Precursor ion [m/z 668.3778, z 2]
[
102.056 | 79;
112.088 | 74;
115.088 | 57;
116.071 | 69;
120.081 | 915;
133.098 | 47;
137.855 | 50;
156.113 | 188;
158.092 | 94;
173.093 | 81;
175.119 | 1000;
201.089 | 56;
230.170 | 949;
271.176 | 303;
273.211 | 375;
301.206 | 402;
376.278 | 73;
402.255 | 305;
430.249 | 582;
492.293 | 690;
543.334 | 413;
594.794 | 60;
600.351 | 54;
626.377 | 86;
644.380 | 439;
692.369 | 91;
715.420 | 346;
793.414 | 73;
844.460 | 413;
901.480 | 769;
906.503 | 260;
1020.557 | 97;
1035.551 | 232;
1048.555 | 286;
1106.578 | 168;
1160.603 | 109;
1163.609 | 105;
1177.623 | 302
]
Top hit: [TMT6plex]-AEITAEGFLR
Est. probability: 99%
Also possible: none
Molecular formula: C57[13C]4H99N14[15N]O18; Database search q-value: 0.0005; Taxon: Homo sapiens
Fragment annotation: 102.056 imm(E) | 112.088 imm(R-NH3) | 120.081 imm(F) | 158.092 y1-NH3 | 173.093 TA internal | 175.119 y1 | 230.170 cleaved tag | 271.176 y2-NH3 | 273.211 a1 | 301.206 b1 | 402.255 a2 | 430.249 b2 | 492.293 y4 | 543.334 b3 | 626.377 b4-H2O | 644.380 b4 | 692.369 y6 | 715.420 b5 | 793.414 y7 | 844.460 b6 | 901.480 b7 | 906.503 y8 | 1020.557 a8 | 1035.551 y9 | 1048.555 b8

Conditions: Organism: Homo sapiens. The sample: material: lysate mix of HEK293, K-562, HepG2 cells and placenta; method: kinobeads pull-down, TMT labelled. The peptides come from proteins digested with trypsin.